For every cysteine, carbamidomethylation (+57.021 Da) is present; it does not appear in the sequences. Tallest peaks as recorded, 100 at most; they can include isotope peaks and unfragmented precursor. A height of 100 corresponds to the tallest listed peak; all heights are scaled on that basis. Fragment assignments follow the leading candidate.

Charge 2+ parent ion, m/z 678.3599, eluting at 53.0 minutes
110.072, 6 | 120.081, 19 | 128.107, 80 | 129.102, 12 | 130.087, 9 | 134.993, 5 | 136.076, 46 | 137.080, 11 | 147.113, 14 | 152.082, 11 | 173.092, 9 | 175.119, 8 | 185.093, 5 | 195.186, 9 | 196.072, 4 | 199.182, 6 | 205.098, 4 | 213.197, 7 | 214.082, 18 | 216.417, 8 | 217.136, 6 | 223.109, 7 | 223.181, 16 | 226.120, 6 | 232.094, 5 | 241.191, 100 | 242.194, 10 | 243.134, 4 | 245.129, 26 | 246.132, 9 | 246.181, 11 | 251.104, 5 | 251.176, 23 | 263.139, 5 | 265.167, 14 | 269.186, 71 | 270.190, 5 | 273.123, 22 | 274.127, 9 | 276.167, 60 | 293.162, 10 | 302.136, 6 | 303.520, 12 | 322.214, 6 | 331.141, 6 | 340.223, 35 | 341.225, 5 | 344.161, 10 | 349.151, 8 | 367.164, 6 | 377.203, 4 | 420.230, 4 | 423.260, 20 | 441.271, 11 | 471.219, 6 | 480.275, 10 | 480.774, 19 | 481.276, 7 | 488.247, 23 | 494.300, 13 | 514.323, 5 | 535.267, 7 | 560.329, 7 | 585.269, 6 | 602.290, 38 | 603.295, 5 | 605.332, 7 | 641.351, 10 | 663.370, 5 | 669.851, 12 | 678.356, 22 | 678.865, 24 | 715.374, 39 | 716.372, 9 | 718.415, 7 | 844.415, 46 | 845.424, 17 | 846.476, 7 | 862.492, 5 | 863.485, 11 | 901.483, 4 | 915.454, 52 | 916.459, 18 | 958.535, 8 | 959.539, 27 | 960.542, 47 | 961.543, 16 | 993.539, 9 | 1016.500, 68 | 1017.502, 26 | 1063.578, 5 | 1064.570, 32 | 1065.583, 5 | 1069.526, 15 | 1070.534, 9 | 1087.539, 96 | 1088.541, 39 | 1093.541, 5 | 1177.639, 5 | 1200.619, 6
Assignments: 175.119 y_1 | 276.167 y_2 | 488.247 y_4 | 602.290 y_5 | 715.374 y_6 | 844.415 y_7 | 915.454 y_8 | 1016.500 y_9 | 1087.539 y_10 | 1200.619 y_11 | 269.186 b_2 | 340.223 b_3 | 441.271 b_4 | 641.351 b_6 | 471.219 y_4-NH3 | 585.269 y_5-NH3 | 1069.526 y_10-H2O | 535.267 y_10-H2O++ | 251.176 b_2-H2O | 322.214 b_3-H2O | 423.260 b_4-H2O | 494.300 b_5-H2O | 128.107 a_1 | 241.191 a_2 | 669.851 parent-NH3++ | 173.092 internal AT | 243.134 internal EI | 302.136 internal TAE | 242.194 a_2 isotope | 270.190 b_2 isotope | 341.225 b_3 isotope | 603.295 y_5 isotope | 716.372 y_6 isotope | 845.424 y_7 isotope | 916.459 y_8 isotope | 1017.502 y_9 isotope | 1070.534 y_10-H2O isotope | 1088.541 y_10 isotope
Proposed peptide: (ac)-LLATAEINPDTR
How sure: moderate
Observed mass: 1354.705 Da

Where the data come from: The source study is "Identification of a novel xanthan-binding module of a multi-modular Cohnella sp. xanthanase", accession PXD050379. Source organism: Cohnella sp. Sample conditions: strain: 56 VKM B-36720; genome: JAZDQE000000000; material: culture supernatant (secretome); extract: in-gel tryptic digest. Protease for the digest: trypsin. Peptides were fragmented with HCD and the spectra were recorded on Q Exactive HF.